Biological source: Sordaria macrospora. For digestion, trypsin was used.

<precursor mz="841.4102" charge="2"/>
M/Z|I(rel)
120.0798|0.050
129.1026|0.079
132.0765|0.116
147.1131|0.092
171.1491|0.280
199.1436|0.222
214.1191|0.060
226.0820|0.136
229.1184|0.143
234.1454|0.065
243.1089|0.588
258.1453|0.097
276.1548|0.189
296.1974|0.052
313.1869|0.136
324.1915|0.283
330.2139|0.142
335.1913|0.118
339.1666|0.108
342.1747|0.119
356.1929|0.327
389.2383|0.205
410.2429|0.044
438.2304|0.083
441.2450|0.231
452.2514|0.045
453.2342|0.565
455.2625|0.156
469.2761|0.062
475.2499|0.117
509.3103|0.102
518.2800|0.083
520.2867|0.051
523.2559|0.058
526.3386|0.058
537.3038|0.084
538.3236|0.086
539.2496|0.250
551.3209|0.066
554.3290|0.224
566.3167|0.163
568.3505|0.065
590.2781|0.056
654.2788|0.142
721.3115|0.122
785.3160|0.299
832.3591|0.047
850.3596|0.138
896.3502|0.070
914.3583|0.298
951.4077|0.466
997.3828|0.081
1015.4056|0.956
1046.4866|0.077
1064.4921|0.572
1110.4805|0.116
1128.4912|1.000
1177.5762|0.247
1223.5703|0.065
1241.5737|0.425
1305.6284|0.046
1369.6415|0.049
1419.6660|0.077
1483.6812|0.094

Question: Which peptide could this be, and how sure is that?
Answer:
* VVNQLLTEMDGM(+15.99)TSK (confident)

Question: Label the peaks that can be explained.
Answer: 1128.4912 (y10); 1015.4056 (y9); 243.1089 (int(NQ)); 1064.4921 (y10-CH4SO); 951.4077 (y9-CH4SO); 1241.5737 (y11); 356.1929 (int(NQL)); 785.3160 (y7); 914.3583 (y8); 171.1491 (a2); 539.2496 (y5); 1177.5762 (y11-CH4SO); 441.2450 (b4); 554.3290 (b5); 199.1436 (b2); 455.2625 (int(VNQL)); 654.2788 (y6); 850.3596 (y8-CH4SO); 313.1869 (b3); 342.1747 (int(VNQ)); 335.1913 (y3); 475.2499 (y5-CH4SO); 1110.4805 (y10-H2O); 1483.6812 (y13); 147.1131 (y1); 537.3038 (b5-NH3); 129.1026 (y1-H2O); 896.3502 (y8-H2O); 1223.5703 (y11-H2O); 234.1454 (y2); 469.2761 (int(NQLL)); 214.1191 (int(VN)); 590.2781 (y6-CH4SO); 1369.6415 (y12); 1305.6284 (y12-CH4SO)

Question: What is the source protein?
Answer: CDC48 protein (SMACR_00109, A0A8S8ZNS3), residues 621 to 635.

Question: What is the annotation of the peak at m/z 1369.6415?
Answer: The ion observed at m/z 1369.6415 is y12. It represents the last 12 residues (QLLTEMDGMTSK), charge 1+.